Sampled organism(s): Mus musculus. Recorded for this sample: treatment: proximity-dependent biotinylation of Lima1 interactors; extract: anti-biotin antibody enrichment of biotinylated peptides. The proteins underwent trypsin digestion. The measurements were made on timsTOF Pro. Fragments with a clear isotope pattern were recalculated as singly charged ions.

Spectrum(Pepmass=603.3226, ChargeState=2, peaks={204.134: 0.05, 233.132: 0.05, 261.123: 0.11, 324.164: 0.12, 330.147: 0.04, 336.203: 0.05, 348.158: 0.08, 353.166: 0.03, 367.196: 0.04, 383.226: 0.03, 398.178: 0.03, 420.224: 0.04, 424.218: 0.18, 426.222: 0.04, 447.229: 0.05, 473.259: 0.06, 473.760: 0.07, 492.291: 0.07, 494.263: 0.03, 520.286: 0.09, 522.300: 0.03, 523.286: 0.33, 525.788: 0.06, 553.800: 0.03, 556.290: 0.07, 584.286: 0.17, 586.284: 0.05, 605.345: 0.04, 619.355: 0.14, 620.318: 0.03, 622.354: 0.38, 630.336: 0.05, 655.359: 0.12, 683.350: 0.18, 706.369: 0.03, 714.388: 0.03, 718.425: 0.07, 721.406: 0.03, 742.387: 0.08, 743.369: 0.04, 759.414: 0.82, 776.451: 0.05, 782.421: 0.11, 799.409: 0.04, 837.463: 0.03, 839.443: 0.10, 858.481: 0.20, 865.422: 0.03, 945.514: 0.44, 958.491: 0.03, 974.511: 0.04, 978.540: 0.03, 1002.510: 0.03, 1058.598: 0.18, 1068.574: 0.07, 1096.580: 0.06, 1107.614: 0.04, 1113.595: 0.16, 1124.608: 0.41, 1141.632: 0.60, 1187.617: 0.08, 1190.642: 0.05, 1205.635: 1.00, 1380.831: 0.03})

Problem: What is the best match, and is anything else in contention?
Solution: M[Oxidation]LSVHVVGYGK
Probability correct: 99%

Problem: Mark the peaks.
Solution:
204.134	y2 +GK
367.196	y3 +Y
424.218	y4 +G
523.286	y5 +V
622.354	y6 +V
759.414	y7 +H
858.481	y8 +V
945.514	y9 +S
473.259	y9^2
1058.598	y10 +L
261.123	b2 +M[Oxidation]L
348.158	b3 +S
447.229	b4 +V
584.286	b5 +H
683.350	b6 +V
782.421	b7 +V
839.443	b8 +G
420.224	b8^2
1002.510	b9 +Y
742.387	y7-NH3
330.147	b3-H2O
383.226	b4-CH4SO
520.286	b5-CH4SO
619.355	b6-CH4SO
718.425	b7-CH4SO
233.132	a2
556.290	a5
655.359	a6
974.511	a9
1205.635	parent
324.164	internal SVH
336.203	internal VHV
473.760	y9^2 13C

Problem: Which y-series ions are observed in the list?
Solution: y2, y3, y4, y5, y6, y7, y8, y9 and y10.

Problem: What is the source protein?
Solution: Nardilysin (Nrdc, Q8BHG1), residues 1093 to 1103.

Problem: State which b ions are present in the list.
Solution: b2, b3, b4, b5, b6, b7, b8 and b9.